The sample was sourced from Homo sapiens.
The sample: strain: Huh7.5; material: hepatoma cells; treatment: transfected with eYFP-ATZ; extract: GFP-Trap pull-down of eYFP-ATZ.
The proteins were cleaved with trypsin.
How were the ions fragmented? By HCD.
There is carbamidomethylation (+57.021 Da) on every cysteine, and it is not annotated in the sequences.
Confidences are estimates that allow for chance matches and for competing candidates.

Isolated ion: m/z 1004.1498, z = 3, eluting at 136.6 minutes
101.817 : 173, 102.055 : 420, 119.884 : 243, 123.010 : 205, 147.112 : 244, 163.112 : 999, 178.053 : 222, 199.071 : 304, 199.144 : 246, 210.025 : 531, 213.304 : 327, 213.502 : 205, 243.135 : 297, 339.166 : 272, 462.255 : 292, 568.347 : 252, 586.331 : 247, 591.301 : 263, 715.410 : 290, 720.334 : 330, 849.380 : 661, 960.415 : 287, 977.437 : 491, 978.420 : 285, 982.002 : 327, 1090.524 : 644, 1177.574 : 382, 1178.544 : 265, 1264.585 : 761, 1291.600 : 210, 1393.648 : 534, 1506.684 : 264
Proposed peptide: VVAGQIFLDSEESELESSIQEEEDSLK
Confidence in the match: 99%
Molecular formula: C128H204N30O53
Intensity explained: 56%
Backbone bonds with an ion: 13 of 26
Neutral mass: 3009.428 Da
Stretches of unproven order: A3-I6, L8-L15, D24-L26
Annotation: 102.06 -> E immonium, 147.11 -> y_1, 199.14 -> b_2, 243.14 -> internal EL, 462.26 -> y_4, 568.35 -> b_6, 591.30 -> y_5, 715.41 -> b_7, 720.33 -> y_6, 849.38 -> y_7, 960.42 -> y_8-NH3, 977.44 -> y_8, 1090.52 -> y_9, 1177.57 -> y_10, 1264.59 -> y_11, 1393.65 -> y_12